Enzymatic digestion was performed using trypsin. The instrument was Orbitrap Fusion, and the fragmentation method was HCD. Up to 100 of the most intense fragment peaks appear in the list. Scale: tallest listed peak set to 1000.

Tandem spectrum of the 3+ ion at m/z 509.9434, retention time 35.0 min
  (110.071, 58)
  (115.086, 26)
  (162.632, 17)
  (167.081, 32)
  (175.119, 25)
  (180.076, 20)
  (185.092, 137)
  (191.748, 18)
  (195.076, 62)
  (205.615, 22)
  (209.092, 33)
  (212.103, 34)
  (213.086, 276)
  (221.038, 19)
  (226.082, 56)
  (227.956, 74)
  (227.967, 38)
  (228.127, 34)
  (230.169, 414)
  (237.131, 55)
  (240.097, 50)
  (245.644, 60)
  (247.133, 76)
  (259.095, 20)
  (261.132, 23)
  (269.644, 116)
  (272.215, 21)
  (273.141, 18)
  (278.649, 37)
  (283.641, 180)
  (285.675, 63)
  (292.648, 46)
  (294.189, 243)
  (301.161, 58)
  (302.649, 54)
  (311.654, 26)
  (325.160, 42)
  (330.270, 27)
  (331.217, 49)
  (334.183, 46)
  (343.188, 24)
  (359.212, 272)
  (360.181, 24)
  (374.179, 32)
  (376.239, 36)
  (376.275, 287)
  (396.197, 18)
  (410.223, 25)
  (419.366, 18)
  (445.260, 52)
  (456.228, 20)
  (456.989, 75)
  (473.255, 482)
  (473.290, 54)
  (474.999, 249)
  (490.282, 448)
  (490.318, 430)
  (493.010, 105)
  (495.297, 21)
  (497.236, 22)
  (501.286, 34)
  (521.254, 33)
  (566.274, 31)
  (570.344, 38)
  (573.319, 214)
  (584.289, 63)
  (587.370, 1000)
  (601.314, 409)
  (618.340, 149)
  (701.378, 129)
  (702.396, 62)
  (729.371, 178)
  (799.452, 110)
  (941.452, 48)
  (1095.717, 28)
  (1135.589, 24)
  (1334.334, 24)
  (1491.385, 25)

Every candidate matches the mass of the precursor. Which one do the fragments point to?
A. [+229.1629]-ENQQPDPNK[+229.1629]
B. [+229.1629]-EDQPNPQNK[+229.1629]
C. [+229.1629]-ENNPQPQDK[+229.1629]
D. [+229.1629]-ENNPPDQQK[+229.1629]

A - [+229.1629]-ENQQPDPNK[+229.1629]. Count the b and y ions that match: 11 for A, 3 for B, 3 for C and 3 for D.

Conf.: 99%
Matched peaks: 185.092 (internal-PD-CO) | 212.103 (internal-PN) | 213.086 (internal-PD) | 230.169 (cleaved tag) | 285.675 (y3-NH3++) | 294.189 (y3++) | 331.217 (a1+) | 343.188 (y4-NH3++) | 359.212 (b1+) | 376.275 (y1+) | 445.260 (a2+) | 456.228 (b2-NH3+) | 473.255 (b2+) | 473.290 (y2-NH3+) | 490.318 (y2+) | 570.344 (y3-NH3+) | 573.319 (a3+) | 584.289 (b3-NH3+) | 587.370 (y3+) | 601.314 (b3+) | 701.378 (a4+) | 702.396 (y4+) | 729.371 (b4+) | 799.452 (y5+) | 941.452 (b6+)